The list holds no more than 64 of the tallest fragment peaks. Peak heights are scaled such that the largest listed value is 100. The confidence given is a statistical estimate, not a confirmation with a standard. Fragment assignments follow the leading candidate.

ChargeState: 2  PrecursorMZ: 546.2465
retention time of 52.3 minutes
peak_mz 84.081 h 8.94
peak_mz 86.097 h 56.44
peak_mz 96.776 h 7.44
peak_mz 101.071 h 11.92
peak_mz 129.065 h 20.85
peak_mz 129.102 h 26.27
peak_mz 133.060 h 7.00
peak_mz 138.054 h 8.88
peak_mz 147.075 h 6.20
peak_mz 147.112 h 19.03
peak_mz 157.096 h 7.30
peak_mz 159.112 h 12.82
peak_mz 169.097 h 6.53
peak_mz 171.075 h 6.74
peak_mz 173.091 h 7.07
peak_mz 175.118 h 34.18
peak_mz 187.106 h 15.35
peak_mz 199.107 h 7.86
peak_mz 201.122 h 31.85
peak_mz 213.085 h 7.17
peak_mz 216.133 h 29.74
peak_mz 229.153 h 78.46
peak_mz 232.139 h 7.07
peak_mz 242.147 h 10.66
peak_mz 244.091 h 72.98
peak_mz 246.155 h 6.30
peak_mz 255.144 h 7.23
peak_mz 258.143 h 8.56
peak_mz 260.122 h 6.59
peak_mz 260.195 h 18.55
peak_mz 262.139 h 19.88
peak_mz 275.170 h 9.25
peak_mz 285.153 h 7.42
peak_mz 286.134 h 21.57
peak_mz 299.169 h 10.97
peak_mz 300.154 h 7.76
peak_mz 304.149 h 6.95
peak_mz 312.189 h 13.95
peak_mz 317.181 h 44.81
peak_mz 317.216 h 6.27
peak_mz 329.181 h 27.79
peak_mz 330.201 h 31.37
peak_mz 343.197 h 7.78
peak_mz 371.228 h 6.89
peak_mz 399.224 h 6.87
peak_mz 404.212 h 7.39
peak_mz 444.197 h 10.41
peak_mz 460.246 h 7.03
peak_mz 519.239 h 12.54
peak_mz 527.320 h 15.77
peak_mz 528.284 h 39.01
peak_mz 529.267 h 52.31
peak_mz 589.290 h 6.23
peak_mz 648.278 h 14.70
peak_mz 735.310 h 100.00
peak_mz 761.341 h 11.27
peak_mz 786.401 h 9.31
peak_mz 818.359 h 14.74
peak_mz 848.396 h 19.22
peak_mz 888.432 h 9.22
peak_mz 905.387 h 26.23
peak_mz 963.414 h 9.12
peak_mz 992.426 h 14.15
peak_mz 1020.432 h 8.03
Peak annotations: 175.12: y1 +R; 232.14: y2 +G; 460.25: y4 +EV; 589.29: y5 +E; 761.34: y7 +GD; 818.36: y8 +G; 905.39: y9 +S; 992.43: y10 +S; 187.11: b2 +VS; 444.20: y9-H2O++; 169.10: b2-H2O; 159.11: a2
Hits:
#1 VSSGGDEEVGR, probability 0.90
Mass error: -9.7 ppm
Matched intensity: 14%
Measured neutral mass: 1090.478 Da
Termini: one end was not made by the enzyme
Order not shown by the fragments: G5-D6, E8-V9

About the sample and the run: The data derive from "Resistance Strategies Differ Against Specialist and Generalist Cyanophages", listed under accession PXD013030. The sample: organism: Synechococcus; treatment: cyanophage infection. The proteins had been digested by trypsin. Tandem mass spectra were obtained on Q Exactive by means of HCD fragmentation.